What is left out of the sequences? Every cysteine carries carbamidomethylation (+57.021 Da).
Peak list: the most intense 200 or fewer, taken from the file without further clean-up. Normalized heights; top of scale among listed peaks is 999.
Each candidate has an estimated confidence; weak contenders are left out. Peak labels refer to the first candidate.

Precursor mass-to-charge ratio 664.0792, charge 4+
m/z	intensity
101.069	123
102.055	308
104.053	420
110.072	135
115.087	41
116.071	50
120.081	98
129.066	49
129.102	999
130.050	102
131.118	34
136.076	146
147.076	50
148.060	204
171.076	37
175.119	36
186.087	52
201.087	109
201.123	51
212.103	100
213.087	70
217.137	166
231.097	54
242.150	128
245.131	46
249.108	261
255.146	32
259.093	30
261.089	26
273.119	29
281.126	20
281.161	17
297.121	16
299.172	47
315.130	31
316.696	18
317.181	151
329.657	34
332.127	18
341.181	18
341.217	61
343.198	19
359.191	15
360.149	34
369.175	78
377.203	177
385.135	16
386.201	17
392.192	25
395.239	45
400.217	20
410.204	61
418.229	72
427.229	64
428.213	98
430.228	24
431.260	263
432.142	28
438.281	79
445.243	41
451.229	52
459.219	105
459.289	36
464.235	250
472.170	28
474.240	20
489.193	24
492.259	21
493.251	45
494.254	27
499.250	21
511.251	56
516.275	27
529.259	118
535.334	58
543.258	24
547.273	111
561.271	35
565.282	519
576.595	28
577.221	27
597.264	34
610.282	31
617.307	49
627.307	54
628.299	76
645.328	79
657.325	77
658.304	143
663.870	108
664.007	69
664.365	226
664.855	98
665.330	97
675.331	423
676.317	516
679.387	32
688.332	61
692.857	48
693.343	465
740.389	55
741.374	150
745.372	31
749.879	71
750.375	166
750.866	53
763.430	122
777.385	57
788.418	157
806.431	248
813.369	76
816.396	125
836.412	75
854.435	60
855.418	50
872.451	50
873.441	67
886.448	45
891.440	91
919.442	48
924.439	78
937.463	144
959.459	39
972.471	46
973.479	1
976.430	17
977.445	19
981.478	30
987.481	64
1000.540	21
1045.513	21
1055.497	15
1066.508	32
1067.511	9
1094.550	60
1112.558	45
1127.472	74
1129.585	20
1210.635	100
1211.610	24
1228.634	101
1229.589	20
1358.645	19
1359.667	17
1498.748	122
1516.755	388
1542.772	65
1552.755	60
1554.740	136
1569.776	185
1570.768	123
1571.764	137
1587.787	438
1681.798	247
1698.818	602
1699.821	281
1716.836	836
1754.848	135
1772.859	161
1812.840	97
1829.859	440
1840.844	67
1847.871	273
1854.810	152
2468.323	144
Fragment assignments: y1 +E 148.060 | y2 +T 249.108 | y3 +K 377.203 | y4 +S 464.235 | y5 +T 565.282 | y6 +Q 693.343 | y7 +I 806.431 | y8 +M 937.463 | y9 +E 1066.508 | y16^2 891.440 | b4 445.243 | b5 +A 516.275 | b6 +E 645.328 | b8 +LN 872.451 | b9 +K 1000.540 | b10 +E 1129.585 | b11 +V 1228.634 | b14 +SSN 1516.755 | b15 +A 1587.787 | b16 +E 1716.836 | b17 +M 1847.871 | b17^2 924.439 | y1-H2O 130.050 | y2-H2O 231.097 | y3-H2O 359.191 | y5-H2O 547.273 | y6-H2O 675.331 | y6-NH3 676.317 | y7-H2O 788.418 | y8-H2O 919.442 | b2-H2O 212.103 | b2-NH3 213.087 | b3-NH3 341.181 | b4-H2O 427.229 | b4-NH3 428.213 | b5-NH3 499.250 | b6-H2O 627.307 | b6-NH3 628.299 | b7-H2O 740.389 | b7-NH3 741.374 | b8-H2O 854.435 | b8-NH3 855.418 | b9-NH3^2 492.259 | b10-NH3 1112.558 | b11-H2O 1210.635 | b11-NH3 1211.610 | b13-H2O^2 692.857 | b14-H2O 1498.748 | b14-H2O^2 749.879 | b14-NH3^2 750.375 | b15-H2O 1569.776 | b16-H2O 1698.818 | b17-H2O 1829.859 | b18-NH3^2 972.471 | int(NA) 186.087 | int(AE) 201.087 | int(MI-CO) 217.137 | int(IQ) 242.150 | int(MI) 245.131 | int(EM) 261.089 | int(SNA) 273.119 | int(NAE-H2O) 297.121 | int(TKS-H2O) 299.172 | int(NAE) 315.130 | int(TKS) 317.181 | int(AEM) 332.127 | int(IQT) 343.198 | int(SSNA) 360.149 | int(TSKT) 418.229 | int(IQTS) 430.228 | int(MIQT) 474.240 | E immonium 102.055 | M immonium 104.053 | y9 isotope 1067.511 | b15-H2O isotope 1570.768 | b15-H2O 2nd isotope 1571.764 | b16-H2O isotope 1699.821
ID: QTKSAELNKEVSSNAEMIQTSKTE (0.99)
Elemental formula: C108H185N31O44S; Theoretical neutral mass: 2652.2912 Da; Observed mass: 2652.288 Da; Stretches of unproven order: Q1-S4, L7-N8, S12-N14

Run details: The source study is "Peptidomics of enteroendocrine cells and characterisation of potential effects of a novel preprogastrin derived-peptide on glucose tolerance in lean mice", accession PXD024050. Origin (species): Mus musculus. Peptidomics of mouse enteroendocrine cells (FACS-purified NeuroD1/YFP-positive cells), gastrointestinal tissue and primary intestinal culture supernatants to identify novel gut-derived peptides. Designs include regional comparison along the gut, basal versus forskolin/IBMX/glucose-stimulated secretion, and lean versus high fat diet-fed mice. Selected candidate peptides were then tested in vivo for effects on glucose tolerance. No protease was used to prepare these peptides. The instrument used was Q Exactive.